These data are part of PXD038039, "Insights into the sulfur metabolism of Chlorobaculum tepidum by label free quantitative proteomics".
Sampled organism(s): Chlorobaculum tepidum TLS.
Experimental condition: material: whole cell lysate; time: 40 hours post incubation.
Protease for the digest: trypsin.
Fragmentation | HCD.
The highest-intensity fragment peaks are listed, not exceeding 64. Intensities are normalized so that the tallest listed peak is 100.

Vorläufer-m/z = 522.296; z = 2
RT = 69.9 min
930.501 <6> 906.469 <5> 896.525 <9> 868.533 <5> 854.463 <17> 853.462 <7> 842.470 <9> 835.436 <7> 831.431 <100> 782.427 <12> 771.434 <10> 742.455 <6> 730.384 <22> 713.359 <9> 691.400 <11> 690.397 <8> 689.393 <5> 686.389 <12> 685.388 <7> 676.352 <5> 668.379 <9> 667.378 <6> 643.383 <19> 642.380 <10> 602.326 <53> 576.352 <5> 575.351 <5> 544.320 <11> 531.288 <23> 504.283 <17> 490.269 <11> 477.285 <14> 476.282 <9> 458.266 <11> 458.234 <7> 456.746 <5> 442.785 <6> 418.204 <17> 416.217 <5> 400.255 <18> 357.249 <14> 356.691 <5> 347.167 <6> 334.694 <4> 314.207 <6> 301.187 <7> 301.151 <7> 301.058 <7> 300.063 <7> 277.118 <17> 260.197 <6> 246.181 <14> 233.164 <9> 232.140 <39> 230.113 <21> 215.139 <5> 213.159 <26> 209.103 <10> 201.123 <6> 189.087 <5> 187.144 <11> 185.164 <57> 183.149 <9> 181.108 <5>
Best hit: LVTQALADGR
ID confidence: near certain
Modifications: none
Formula: C44H78N14O15
Calculated mass: 1042.5771 Da
Backbone bonds with an ion: 8 of 9
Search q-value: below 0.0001
Protein match: Glycosyl transferase, group 1 family protein (CT2207, Q8KAF5)
Residues: 281-290
Species: Chlorobaculum tepidum
Order not shown by the fragments: G9-R10
Peak annotations:
185.16	a2
201.12	internal-VT
213.16	b2
230.11	internal-TQ
232.14	y2
301.15	internal-TQA
314.21	b3
347.17	y3
356.69	y7-H2O++
416.22	y8++
418.20	y4
456.75	y9-H2O++
531.29	y5
602.33	y6
713.36	y7-NH3
730.38	y7
831.43	y8
930.50	y9